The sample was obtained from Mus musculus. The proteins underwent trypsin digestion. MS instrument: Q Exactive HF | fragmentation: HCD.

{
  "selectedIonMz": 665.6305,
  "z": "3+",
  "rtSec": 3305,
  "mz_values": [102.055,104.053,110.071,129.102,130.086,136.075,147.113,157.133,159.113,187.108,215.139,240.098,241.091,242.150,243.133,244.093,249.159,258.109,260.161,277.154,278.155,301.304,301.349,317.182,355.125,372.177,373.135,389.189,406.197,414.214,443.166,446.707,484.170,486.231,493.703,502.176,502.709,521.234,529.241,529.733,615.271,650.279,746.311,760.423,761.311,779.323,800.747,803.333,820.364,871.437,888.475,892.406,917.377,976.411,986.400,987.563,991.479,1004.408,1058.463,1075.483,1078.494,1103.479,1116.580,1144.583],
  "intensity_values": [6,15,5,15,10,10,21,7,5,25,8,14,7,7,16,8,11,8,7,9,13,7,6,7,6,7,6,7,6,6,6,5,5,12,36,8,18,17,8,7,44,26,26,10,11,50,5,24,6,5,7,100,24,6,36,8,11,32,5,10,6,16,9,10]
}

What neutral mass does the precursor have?
That works out to 1993.870 Da: (m/z − 1.00728) × 3.

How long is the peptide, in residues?
Number of residues: 17.

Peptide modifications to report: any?
Yes, this peptide carries deamidation on N1.

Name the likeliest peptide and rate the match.
N(+0.98)RDVEMGNSVIEENEMK
Est. probability: 0.98

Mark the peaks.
{"imm. E": 102.055, "imm. M": 104.053, "y1-H2O": 129.102, "y1-NH3": 130.086, "y1": 147.113, "internal SV-CO": 159.113, "internal SV": 187.108, "internal IE-CO": 215.139, "internal IE": 243.133, "internal EN": 244.093, "y2": 278.155, "internal EEN-H2O": 355.125, "internal IEE": 372.177, "internal EEN": 373.135, "y3-H2O": 389.189, "y7(2+)": 446.707, "b4": 486.231, "b9-H2O(2+)": 493.703, "internal EENE": 502.176, "b9(2+)": 502.709, "y4": 521.234, "b5": 615.271, "y5": 650.279, "b6": 746.311, "y6-H2O": 761.311, "y6": 779.323, "b7": 803.333, "y7": 892.406, "b8": 917.377, "a9": 976.411, "b9-H2O": 986.400, "y8": 991.479, "b9": 1004.408, "a10": 1075.483, "y9": 1078.494, "b10": 1103.479}

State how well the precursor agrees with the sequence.
Theoretical m/z 665.6313; mass error -1.2 ppm.

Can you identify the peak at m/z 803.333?
m/z 803.333 represents b7, namely the first 7 residues (NRDVEMG), charge 1+.